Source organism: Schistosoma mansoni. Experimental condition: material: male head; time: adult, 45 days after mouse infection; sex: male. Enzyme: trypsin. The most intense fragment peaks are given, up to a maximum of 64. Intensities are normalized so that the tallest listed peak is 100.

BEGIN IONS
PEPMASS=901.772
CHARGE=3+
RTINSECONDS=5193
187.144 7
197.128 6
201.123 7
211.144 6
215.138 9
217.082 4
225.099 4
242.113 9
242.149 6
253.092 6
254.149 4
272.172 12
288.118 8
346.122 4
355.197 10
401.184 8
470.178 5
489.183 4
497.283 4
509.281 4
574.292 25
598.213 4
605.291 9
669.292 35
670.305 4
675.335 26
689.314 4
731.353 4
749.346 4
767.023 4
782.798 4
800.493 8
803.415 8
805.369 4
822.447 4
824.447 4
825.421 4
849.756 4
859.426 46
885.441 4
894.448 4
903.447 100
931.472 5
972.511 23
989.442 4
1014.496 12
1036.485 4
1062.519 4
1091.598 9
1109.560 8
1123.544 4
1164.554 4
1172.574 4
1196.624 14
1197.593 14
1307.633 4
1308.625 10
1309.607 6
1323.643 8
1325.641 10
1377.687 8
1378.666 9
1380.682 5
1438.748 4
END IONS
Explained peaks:
ion	m/z
y2	272.172
y5	574.292
y6	689.314
y8	859.426
y9	972.511
y10	1109.560
y15^2	824.447
b2	215.138
y12-NH3	1307.633
b2-H2O	197.128
b21-NH3^2	1164.554
a2	187.144
int(ESE)	346.122
Top candidate: ITPM[+15.9949]HDESEPILQSHLGLDSQSPR (90%)
Mods: oxidation on M4
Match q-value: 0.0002
Precursor neutral mass: 2702.294 Da
Order not fixed by the main ion series: I1-T2, P3-E9, P10-S14, G17-L18, S20-S22, P23-R24